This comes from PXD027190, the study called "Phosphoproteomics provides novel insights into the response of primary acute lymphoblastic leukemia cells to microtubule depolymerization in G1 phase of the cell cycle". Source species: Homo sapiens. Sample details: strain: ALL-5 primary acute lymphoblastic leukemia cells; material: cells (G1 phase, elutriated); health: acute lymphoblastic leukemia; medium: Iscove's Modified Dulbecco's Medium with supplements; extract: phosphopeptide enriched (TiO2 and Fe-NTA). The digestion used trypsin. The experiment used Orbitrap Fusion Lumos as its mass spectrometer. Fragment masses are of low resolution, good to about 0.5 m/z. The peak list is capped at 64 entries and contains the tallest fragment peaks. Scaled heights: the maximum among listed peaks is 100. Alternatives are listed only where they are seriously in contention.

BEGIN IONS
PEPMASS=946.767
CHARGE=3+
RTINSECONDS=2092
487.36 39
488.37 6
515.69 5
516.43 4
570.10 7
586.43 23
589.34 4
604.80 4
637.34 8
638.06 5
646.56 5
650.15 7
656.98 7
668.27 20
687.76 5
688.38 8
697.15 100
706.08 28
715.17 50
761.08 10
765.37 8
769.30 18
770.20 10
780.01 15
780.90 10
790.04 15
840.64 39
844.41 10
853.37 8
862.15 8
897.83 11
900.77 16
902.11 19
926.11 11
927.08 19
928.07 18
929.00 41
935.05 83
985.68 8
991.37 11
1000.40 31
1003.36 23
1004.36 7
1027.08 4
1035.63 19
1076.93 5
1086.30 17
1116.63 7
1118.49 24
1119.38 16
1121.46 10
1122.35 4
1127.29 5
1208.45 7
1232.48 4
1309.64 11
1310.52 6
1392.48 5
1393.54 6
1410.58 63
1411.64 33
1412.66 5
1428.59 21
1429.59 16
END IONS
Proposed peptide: [TMT6plex]-DQLPDC[Carbamidomethyl]YSTTPGGTLYATT[Phospho]PGGTR [0.95]
Modified residues: a TMT 6/10/11-plex tag on the N-terminus, carbamidomethylation on C6 and phosphorylation on T19
Molecular formula: C115[13C]4H186N30[15N]O45PS
Calculated mass: 2837.2782 Da
Share of listed intensity explained: 50%
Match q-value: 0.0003
Source protein: Eukaryotic translation initiation factor 4E-binding protein 3 (EIF4EBP3, O60516)
Neutral mass: 2837.279 Da
Fragment annotation:
ion	m/z
y5	487.36
y5 isotope	488.37
y6-98	570.10
b3	586.43
y12^2+	638.06
y6	668.27
y14-18^2+ or b10^2+	706.08
y14^2+	715.17
y15^2+	765.37
y7	769.30
y7 isotope	770.20
y8	840.64
b14^2+	862.15
b16^2+	1000.40
y9	1003.36
y9 isotope	1004.36
b17^2+	1035.63
b18^2+	1086.30
y10	1116.63
b7	1121.46
b7 isotope	1122.35
b8	1208.45
b9	1309.64
b9 isotope	1310.52
b10-17	1393.54
b10	1410.58
b10 isotope	1411.64
y14	1428.59
y14 isotope	1429.59